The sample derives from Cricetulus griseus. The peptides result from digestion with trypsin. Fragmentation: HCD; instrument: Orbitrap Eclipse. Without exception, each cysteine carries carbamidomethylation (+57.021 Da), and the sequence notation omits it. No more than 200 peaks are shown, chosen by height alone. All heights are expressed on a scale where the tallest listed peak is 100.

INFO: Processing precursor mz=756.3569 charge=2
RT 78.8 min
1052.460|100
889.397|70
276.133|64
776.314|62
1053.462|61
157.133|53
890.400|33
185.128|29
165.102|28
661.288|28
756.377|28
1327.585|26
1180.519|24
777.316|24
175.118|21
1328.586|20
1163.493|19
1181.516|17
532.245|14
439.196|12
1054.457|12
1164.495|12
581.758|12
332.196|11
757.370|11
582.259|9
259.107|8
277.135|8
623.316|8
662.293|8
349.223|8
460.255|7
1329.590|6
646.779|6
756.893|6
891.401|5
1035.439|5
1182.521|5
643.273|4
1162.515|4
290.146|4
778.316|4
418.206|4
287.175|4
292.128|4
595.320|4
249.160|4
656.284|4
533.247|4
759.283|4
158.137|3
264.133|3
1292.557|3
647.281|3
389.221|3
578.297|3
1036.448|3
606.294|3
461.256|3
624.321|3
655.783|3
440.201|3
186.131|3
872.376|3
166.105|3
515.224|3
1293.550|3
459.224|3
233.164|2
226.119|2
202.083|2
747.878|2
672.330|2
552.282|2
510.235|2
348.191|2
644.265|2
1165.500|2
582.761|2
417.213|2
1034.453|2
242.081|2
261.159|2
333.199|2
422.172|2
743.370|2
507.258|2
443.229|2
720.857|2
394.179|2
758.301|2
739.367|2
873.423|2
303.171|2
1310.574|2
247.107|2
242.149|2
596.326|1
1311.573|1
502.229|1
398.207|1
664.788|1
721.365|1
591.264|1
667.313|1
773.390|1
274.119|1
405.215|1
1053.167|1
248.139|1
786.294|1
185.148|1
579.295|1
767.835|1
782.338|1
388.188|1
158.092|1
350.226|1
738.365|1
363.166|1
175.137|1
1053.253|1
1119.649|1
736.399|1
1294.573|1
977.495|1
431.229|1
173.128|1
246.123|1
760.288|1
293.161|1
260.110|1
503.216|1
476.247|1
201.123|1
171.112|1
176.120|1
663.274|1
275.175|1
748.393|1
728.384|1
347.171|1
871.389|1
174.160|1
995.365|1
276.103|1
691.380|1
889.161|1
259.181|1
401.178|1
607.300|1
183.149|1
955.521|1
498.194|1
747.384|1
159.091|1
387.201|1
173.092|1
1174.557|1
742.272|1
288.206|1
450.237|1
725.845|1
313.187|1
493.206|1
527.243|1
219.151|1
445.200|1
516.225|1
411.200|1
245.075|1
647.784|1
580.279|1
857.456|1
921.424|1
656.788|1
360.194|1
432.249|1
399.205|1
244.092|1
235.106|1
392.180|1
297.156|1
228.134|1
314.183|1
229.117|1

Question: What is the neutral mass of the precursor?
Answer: Multiplying (m/z − 1.00728) by 2 gives a neutral mass of 1510.699 Da.

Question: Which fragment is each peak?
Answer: y1 175.118, y2 290.146, y3 418.206, y4 532.245, y5 661.288, y6 776.314, y7 889.397, y7 2+ 445.200, y8 1052.460, y9 1180.519, y10 1327.585, b2 185.128, b3 332.196, b4 460.255, b5 623.316, b6 736.399, y1-NH3 158.092, y3-NH3 401.178, y4-NH3 515.224, y5-H2O 643.273, y5-NH3 644.265, y6-H2O 758.301, y6-NH3 759.283, y7-H2O 871.389, y7-NH3 872.376, y8-H2O 1034.453, y8-NH3 1035.439, y9-H2O 1162.515, y9-NH3 1163.493, y9-H2O 2+ 581.758, y10-NH3 2+ 655.783, b3-H2O 314.183, b4-NH3 443.229, b5-NH3 606.294, a2 157.133, a5 595.320, internal ID-CO 201.123, internal ID 229.117, internal IF-CO 233.164, internal EN 244.092, internal DE 245.075, internal FQ-CO 248.139, internal IF 261.159, internal QY-CO 264.133, internal FQ 276.133, internal QY 292.128, internal YID 392.180, internal QYI 405.215, internal FQY 439.196, internal IFQY 552.282, a2 iso1 158.137, y1 iso1 176.120, b2 iso1 186.131, internal FQ iso1 277.135, b3 iso1 333.199, internal FQY iso1 440.201, b4 iso1 461.256, y4-NH3 iso1 516.225, y4 iso1 533.247, y9-H2O 2+ iso1 582.259, y9-H2O 2+ iso2 582.761, a5 iso1 596.326, b5-NH3 iso1 607.300, b5 iso1 624.321, y10-NH3 2+ iso1 656.284, y10-NH3 2+ iso2 656.788, y5 iso1 662.293, y6-NH3 iso1 760.288, y6 iso1 777.316, y6 iso2 778.316, y7 iso1 890.400, y7 iso2 891.401, y8-NH3 iso1 1036.448, y8 iso1 1053.462, y8 iso2 1054.457, y9-NH3 iso1 1164.495, y9-NH3 iso2 1165.500, y9 iso1 1181.516, y9 iso2 1182.521, y10 iso1 1328.586, y10 iso2 1329.590

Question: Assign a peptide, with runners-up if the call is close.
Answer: AIFQYIDENQDR (confident)